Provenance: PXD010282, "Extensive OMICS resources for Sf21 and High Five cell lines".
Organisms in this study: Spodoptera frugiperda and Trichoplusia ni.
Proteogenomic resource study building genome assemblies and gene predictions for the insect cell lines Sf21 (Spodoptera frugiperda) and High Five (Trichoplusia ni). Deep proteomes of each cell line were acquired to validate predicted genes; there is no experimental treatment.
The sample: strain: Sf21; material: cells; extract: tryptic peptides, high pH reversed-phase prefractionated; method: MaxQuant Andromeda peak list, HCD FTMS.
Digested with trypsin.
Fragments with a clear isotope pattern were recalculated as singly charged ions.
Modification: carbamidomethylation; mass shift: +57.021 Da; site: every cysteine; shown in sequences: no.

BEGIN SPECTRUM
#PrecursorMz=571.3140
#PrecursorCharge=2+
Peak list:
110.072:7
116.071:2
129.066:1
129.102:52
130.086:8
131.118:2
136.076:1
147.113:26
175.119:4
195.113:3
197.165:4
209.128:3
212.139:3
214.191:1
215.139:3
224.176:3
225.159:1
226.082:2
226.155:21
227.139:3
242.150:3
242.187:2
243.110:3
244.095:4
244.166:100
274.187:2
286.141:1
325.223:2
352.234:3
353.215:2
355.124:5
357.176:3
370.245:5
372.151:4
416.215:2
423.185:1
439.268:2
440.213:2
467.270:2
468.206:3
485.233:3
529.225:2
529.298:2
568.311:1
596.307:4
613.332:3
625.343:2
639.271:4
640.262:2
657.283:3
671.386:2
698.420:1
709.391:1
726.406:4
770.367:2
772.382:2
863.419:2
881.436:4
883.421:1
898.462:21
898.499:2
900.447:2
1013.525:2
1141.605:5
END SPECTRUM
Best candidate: KLQNELGDPK, very strong, 99%
Elemental formula: C49H84N14O17 | Monoisotopic mass: 1140.6139 Da | Precursor error: -0.4 ppm | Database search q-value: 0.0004
Interpreted peaks:
- y1, 147.113
- y2, 244.166
- y4, 416.215
- y5, 529.298
- y7, 772.382
- y8, 900.447
- y9, 1013.525
- b2, 242.187
- b3, 370.245
- b5, 613.332
- b8, 898.462
- y1-H2O, 129.102
- y1-NH3, 130.086
- y2-H2O, 226.155
- y2-NH3, 227.139
- y8-NH3, 883.421
- b2-H2O, 224.176
- b2-NH3, 225.159
- b3-H2O, 352.234
- b3-NH3, 353.215
- b5-NH3, 596.307
- b6-NH3, 709.391
- b8-NH3, 881.436
- a2, 214.191
- int. LQ, 242.150
- int. QN, 243.110
- int. LGD, 286.141
- int. NEL, 357.176
- int. QNE, 372.151
- int. LQNE, 485.233